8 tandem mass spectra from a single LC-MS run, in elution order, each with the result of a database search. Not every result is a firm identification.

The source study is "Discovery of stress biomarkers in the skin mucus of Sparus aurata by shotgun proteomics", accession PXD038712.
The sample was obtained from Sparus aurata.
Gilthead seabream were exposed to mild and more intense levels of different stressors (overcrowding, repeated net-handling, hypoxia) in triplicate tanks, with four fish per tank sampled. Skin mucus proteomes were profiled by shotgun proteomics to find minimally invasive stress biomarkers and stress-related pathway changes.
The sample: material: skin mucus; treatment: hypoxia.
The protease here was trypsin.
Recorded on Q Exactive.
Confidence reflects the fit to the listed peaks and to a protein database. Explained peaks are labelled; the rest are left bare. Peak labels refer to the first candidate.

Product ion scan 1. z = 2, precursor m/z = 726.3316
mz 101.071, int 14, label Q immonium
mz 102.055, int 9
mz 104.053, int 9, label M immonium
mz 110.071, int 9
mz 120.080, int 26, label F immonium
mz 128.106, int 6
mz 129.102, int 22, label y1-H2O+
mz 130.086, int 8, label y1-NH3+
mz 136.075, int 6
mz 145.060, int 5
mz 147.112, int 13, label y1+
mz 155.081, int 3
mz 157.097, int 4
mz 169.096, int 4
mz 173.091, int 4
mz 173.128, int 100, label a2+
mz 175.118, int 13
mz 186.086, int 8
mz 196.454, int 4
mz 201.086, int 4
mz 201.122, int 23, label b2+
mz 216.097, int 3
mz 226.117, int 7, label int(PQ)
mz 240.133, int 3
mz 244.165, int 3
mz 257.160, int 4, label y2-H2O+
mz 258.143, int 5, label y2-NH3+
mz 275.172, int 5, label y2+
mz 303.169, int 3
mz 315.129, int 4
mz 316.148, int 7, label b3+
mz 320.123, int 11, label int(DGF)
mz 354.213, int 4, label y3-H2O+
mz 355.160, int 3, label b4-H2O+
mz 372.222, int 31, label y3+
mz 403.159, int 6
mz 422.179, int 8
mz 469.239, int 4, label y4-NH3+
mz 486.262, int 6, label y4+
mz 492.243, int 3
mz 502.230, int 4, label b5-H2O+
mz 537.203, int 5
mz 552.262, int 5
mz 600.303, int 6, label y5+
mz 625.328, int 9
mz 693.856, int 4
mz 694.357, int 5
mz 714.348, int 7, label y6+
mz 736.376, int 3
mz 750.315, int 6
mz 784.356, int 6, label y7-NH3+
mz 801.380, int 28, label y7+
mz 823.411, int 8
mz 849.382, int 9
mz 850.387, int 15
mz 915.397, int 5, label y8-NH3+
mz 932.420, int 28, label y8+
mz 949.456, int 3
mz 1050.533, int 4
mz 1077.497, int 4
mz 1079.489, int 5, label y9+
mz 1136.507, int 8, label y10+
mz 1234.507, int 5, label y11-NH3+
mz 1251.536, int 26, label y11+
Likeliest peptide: TVDGFMSNNNPQK, probability 99%
Modified residues: none
Calculated mass: 1450.6511 Da
Protein's organism: Sparus aurata

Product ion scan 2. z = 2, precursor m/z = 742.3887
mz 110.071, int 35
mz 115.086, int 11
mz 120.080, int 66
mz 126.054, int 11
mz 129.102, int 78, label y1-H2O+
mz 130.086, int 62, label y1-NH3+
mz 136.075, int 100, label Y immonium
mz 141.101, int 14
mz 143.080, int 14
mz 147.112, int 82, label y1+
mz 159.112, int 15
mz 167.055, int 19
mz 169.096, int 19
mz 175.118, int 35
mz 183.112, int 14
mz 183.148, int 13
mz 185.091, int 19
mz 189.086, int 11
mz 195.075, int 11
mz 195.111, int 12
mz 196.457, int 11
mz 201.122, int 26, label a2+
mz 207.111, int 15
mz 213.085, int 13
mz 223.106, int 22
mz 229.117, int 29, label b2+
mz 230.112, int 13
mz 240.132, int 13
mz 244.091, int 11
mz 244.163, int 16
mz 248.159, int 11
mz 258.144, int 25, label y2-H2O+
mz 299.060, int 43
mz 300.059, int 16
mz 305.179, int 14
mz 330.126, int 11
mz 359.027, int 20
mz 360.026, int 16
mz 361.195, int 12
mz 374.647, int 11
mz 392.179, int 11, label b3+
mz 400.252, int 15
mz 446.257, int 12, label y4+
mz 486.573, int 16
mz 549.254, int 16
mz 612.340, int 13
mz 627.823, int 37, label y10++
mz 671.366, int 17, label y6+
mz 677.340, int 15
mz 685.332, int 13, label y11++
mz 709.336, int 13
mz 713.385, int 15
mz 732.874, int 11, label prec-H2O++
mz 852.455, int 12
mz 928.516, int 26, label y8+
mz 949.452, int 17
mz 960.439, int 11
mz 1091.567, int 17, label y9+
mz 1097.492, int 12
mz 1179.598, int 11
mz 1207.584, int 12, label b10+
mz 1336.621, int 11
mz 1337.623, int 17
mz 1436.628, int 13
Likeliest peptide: LDYYTRPQGLEK via the M+1 peak, probability 99%
Modified residues: none
Calculated mass: 1481.7514 Da
Protein's organism: Sparus aurata

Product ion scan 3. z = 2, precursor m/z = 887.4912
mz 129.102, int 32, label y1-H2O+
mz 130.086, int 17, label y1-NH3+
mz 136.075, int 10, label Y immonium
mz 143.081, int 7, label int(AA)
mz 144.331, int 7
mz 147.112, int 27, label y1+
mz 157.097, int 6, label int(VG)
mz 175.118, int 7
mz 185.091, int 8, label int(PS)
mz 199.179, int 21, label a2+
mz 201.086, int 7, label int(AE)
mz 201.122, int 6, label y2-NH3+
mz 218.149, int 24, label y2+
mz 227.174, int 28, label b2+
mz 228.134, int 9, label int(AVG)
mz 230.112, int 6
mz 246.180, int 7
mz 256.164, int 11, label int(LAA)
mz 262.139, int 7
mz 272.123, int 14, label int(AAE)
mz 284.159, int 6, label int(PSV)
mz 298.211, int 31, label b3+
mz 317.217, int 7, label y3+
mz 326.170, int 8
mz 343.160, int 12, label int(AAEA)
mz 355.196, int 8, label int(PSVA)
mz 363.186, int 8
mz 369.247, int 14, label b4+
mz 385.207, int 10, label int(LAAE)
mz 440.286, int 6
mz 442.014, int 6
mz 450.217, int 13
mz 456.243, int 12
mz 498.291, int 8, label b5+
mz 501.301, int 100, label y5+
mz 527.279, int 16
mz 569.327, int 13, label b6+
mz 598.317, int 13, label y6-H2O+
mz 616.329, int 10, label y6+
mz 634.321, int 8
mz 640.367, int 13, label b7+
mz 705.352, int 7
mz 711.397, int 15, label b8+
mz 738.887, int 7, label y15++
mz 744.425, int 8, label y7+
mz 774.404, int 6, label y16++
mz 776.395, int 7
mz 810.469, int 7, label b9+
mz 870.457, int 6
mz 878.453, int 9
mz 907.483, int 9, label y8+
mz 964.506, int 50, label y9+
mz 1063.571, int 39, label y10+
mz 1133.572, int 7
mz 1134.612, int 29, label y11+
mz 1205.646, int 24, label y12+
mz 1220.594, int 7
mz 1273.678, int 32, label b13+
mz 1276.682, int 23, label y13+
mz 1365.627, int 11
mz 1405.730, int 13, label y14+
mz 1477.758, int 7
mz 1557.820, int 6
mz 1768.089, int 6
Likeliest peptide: LLAAEAAAVGYKDPSVAK, probability 99%
Modified residues: none
Calculated mass: 1772.9672 Da
Protein's organism: Sparus aurata

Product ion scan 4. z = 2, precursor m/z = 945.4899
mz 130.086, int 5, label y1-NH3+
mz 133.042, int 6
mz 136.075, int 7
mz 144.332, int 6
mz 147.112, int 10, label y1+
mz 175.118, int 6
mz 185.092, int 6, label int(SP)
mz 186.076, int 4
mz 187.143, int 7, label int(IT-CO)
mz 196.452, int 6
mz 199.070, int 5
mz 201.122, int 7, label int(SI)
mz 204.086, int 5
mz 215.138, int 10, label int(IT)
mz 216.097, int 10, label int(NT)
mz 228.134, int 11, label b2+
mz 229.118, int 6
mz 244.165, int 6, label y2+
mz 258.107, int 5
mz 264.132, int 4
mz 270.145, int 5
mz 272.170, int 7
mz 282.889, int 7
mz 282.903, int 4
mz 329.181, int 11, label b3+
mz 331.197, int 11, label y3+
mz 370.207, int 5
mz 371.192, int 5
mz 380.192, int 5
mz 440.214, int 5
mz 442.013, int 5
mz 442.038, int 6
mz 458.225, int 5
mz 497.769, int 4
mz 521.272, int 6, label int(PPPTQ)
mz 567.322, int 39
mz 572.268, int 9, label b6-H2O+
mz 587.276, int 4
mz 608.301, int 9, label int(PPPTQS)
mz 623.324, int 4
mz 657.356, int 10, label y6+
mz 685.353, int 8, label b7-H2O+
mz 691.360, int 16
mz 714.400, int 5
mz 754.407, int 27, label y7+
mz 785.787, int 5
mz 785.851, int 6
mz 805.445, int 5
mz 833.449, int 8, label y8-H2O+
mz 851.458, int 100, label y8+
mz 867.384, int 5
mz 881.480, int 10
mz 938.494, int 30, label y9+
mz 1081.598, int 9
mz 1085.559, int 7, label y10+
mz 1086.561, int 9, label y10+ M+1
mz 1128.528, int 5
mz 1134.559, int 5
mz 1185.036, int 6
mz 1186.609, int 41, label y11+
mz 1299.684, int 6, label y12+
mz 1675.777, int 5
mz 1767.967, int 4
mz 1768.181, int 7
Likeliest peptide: INTSSSITFSPPPTQSPK via the M+1 peak, probability 99%
Modified residues: none
Calculated mass: 1887.9578 Da
Protein's organism: Sparus aurata

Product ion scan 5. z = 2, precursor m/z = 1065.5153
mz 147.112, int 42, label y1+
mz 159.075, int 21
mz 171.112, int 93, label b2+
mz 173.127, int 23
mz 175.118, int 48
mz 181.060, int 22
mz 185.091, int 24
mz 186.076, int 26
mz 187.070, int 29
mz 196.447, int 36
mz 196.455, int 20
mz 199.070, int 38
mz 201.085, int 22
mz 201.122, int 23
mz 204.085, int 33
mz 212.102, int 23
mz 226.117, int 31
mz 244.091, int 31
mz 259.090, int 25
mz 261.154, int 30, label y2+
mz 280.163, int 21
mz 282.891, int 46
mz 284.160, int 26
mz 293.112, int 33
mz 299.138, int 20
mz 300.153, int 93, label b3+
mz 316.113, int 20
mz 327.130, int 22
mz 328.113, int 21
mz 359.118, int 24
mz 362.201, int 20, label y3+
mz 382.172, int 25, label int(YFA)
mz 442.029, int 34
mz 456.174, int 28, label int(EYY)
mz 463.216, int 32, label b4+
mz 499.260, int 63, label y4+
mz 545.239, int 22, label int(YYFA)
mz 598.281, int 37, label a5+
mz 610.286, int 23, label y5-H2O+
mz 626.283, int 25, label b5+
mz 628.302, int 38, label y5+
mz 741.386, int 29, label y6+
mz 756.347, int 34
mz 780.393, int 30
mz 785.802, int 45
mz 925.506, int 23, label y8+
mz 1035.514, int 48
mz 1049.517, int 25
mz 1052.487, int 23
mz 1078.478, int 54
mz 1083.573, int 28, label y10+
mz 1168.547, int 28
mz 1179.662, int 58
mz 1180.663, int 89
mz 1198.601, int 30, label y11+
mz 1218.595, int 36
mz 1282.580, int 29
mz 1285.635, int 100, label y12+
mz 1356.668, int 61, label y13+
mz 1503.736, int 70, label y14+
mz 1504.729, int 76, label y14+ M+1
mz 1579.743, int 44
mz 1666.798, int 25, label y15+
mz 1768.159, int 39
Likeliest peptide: AVEYYFASDASAIIEHTNK via the M+1 peak, probability 99%
Modified residues: none
Calculated mass: 2128.0113 Da
Protein's organism: Sparus aurata

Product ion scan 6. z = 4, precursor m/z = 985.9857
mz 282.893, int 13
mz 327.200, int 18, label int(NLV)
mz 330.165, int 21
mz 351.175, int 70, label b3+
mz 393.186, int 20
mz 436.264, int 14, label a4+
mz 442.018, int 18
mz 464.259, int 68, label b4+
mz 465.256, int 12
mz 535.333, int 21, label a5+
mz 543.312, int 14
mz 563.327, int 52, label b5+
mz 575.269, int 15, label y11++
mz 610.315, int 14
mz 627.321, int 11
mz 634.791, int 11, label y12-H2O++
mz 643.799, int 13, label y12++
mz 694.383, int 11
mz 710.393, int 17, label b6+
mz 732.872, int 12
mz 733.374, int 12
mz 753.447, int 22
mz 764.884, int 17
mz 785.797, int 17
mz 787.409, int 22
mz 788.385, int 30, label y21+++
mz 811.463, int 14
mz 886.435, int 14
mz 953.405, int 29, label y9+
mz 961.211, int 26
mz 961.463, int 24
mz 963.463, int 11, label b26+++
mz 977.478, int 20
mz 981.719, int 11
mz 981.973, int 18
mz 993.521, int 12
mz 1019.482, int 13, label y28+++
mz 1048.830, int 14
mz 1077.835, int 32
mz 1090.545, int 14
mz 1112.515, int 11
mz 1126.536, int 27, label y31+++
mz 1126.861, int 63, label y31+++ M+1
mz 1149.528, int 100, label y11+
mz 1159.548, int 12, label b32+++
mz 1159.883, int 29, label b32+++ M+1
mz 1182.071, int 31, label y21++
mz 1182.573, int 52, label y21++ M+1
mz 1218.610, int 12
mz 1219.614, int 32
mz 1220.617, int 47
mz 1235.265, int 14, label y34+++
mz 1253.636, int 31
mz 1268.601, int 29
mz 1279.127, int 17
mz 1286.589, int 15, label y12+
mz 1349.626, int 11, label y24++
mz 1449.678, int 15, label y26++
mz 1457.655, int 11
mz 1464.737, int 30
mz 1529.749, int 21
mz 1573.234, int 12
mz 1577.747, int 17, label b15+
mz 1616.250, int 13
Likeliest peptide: VHNLVFSSSATVYGDPQRLPIDEQHPVGGC[Carbamidomethyl]TNPYGK via the M+1 peak, probability 90%
Modified residues: carbamidomethylation on C30
Calculated mass: 3938.9010 Da
Protein's organism: Sparus aurata

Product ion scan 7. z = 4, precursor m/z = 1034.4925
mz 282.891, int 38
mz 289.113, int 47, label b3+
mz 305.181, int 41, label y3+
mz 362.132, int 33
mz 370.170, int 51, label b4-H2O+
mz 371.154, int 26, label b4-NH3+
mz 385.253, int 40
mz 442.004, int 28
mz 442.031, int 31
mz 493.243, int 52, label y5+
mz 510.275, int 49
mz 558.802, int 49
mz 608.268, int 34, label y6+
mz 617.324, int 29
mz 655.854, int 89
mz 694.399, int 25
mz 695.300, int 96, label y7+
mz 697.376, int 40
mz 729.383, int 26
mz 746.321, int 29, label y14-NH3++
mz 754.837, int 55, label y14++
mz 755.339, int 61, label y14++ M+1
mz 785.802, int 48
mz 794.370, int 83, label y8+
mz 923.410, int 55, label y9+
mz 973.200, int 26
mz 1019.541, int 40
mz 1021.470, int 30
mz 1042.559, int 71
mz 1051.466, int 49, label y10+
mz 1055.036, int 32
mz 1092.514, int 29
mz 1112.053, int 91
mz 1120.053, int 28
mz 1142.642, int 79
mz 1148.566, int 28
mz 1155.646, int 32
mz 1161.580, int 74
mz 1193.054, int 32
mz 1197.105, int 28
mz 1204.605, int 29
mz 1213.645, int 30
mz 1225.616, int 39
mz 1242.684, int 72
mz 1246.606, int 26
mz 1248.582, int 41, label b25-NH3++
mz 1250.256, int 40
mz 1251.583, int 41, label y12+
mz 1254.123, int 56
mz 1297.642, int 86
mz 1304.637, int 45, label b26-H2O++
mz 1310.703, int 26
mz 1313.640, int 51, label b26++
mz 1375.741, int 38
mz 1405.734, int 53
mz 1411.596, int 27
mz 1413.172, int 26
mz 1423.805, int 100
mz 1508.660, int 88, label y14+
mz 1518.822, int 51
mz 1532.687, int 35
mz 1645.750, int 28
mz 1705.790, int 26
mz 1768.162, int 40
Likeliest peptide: SNSVGGPLQSLDYSQRPGHGVSTTSLPC[Carbamidomethyl]SLQEVSDGMGTK via the M+1 peak, probability 85%
Modified residues: carbamidomethylation on C28
Calculated mass: 4132.9430 Da
Protein's organism: Sparus aurata

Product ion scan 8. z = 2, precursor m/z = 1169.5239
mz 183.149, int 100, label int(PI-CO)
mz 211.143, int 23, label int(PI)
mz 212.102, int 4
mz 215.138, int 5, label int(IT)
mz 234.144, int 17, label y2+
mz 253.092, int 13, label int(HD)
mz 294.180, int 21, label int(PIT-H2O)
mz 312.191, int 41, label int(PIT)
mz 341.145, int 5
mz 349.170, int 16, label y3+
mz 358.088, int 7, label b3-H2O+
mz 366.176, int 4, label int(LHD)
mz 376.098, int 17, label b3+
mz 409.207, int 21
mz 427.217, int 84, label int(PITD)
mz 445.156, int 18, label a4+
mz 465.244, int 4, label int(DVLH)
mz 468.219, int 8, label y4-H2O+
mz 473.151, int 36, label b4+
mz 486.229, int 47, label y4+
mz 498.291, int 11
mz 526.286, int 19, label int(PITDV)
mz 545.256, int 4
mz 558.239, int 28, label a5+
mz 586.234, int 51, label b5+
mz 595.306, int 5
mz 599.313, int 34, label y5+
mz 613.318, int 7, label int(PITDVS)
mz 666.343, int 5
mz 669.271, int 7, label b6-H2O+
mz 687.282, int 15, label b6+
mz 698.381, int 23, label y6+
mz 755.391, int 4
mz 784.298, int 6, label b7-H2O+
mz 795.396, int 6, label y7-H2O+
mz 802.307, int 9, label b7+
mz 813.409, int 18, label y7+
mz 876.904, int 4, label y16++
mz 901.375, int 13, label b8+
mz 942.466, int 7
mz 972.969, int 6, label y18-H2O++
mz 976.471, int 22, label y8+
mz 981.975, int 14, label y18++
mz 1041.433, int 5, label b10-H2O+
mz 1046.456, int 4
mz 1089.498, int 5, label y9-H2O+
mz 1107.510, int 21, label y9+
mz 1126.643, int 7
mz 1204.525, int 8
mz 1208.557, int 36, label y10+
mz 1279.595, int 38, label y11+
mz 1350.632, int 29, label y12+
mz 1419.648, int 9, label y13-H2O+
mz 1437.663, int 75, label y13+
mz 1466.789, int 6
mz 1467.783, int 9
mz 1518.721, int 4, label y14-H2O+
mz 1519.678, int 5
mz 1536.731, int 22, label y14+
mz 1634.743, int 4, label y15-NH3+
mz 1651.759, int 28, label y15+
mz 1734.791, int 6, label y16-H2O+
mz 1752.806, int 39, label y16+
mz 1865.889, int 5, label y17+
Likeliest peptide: C[Pyro-carbamidomethyl]TMPITDVSAATMYDVLHDSK, probability 70%